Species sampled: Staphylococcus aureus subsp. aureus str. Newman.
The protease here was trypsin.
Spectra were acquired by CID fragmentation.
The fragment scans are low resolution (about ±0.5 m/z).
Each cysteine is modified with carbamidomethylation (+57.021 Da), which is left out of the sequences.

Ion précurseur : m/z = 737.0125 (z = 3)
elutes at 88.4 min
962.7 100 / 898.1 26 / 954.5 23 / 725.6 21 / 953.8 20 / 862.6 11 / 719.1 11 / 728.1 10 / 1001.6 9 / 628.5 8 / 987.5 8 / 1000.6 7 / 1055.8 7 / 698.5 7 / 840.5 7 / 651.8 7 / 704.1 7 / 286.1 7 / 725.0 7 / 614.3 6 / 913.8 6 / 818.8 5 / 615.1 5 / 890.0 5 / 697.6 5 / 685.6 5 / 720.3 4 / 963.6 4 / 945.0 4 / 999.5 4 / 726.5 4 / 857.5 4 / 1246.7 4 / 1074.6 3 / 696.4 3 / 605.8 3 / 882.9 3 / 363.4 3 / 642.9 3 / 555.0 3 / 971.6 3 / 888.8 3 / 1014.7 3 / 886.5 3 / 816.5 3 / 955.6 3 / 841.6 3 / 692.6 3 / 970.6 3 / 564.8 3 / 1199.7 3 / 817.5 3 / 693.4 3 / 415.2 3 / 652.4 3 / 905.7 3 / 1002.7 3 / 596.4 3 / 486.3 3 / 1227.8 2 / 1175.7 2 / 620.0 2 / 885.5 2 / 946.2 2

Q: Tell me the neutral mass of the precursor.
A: The value is 2208.016 Da, the product of (m/z − 1.00728) and 3.

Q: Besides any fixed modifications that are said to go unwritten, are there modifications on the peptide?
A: Yes, a heavy SILAC label on K19.

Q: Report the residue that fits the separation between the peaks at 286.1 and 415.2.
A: Subtraction gives 129.1, which matches the residue mass of glutamate (E) (129.0).

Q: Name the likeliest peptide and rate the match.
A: VWEASGHLNNFNDPMIDNK[Label:13C(6)15N(2)]
Confidence in the match: very strong, 99%

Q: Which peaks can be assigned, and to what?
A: 725.6 is y6+; 840.5 is y7+; 954.5 is y8+; 862.6 is y15++; 898.1 is y16++; 962.7 is y17++; 1055.8 is y18++; 286.1 is b2+; 415.2 is b3+; 486.3 is b4+; 555.0 is b10++; 685.6 is b12++; 953.8 is y17-H2O++; 628.5 is y5+ or b11++; 726.5 is y6+ isotope; 841.6 is y7+ isotope; 955.6 is y8+ isotope

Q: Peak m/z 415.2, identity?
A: m/z 415.2 is labelled b3+, which refers to the first 3 residues (VWE), charge 1+.

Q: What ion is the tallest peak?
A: You are looking at y17++ at m/z 962.7, which corresponds to the last 17 residues (EASGHLNNFNDPMIDNK), charge 2+.

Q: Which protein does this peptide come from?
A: Glycine--tRNA ligase (glyQS, A6QHA8), residues 73 to 91.